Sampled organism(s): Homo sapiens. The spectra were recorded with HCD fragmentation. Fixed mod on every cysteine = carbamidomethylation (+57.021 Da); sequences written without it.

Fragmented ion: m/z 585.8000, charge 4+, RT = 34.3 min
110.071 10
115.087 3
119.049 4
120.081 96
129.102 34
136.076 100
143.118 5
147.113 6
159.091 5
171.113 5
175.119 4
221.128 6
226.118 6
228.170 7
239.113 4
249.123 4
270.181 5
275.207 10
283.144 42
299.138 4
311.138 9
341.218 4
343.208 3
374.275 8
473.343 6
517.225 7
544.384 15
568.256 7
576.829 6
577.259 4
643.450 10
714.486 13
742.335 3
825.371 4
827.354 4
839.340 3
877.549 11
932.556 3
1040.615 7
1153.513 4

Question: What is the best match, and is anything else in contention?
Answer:
1) FYGSKEDPQTFYYAVAVVKK	0.90

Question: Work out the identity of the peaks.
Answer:
147.113,y1
275.207,y2
374.275,y3
473.343,y4
544.384,y5
643.450,y6
714.486,y7
877.549,y8
1040.615,y9
311.138,b2
827.354,b7
1153.513,b10
577.259,b10^2
129.102,y1-18
568.256,b10-18^2
283.144,a2
143.118,int. AV-28
171.113,int. AV
221.128,int. TF-28
226.118,int. PQ
228.170,int. VK
249.123,int. TF
270.181,int. VAV
341.218,int. AVAV
120.081,immonium F
136.076,immonium Y

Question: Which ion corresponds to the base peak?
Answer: At m/z 136.076 the ion is immonium Y, which denotes the immonium ion of tyrosine.